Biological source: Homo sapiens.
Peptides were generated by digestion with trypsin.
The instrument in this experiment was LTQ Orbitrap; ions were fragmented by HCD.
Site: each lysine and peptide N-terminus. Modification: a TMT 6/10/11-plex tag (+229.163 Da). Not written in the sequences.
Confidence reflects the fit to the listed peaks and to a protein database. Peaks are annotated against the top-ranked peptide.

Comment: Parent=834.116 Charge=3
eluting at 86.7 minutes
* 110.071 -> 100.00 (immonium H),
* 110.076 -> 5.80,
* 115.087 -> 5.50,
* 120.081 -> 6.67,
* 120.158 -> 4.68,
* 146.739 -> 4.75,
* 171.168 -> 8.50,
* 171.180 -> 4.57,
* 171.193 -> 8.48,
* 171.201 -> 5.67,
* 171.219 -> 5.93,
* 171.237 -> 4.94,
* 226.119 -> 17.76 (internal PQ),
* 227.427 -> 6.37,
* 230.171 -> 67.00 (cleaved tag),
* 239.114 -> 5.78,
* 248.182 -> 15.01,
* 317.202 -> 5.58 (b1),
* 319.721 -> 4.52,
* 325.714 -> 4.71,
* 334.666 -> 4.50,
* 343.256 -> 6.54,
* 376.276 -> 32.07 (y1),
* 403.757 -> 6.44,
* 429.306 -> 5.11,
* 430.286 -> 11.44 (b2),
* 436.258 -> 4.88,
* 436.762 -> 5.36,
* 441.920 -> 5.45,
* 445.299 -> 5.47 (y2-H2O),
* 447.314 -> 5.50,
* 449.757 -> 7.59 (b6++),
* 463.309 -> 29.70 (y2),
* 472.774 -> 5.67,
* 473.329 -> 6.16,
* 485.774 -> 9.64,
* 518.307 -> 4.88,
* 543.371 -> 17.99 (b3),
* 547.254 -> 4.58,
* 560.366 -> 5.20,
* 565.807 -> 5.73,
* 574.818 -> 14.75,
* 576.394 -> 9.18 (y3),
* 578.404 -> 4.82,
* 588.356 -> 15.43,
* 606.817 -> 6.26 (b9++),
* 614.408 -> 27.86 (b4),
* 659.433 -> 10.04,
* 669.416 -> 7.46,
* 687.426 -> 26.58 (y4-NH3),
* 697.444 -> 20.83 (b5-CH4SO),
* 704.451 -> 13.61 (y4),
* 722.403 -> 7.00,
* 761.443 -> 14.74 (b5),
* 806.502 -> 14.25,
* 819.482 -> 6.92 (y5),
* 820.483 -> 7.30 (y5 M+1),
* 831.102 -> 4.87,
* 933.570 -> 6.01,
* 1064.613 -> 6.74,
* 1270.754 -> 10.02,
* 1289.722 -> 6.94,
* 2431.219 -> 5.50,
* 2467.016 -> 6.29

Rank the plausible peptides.
SILAM(ox)HAQDPQMLDQLSK, probability 0.99

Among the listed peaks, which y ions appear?
y1, y2, y3, y4 and y5.